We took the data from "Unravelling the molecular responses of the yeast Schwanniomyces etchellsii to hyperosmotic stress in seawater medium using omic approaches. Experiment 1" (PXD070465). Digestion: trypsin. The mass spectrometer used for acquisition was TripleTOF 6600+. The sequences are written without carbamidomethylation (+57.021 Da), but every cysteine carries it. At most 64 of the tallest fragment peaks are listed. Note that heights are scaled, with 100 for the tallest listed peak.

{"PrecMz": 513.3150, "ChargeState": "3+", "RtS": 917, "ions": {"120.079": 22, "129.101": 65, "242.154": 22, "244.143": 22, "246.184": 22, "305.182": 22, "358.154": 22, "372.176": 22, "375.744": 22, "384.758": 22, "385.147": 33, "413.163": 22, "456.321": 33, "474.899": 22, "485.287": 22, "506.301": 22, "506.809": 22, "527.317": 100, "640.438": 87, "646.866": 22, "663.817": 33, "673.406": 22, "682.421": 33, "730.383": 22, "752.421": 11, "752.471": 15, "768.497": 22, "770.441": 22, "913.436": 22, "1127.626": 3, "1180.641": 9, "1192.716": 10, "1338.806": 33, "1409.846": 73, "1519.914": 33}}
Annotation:
* 129.101 = y1-18
* 242.154 = int. QI
* 246.184 = y2
* 384.758 = y7^2+
* 456.321 = y4
* 506.301 = b9^2+
* 527.317 = b5
* 640.438 = y6
* 752.421 = b7-18
* 768.497 = y7
* 770.441 = b7
* 1338.806 = y12
* 1409.846 = y13
Peptide: KALVDDKQIAPLVK
Match confidence: confident
PTMs: none
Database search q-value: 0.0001
Neutral mass: 1536.923 Da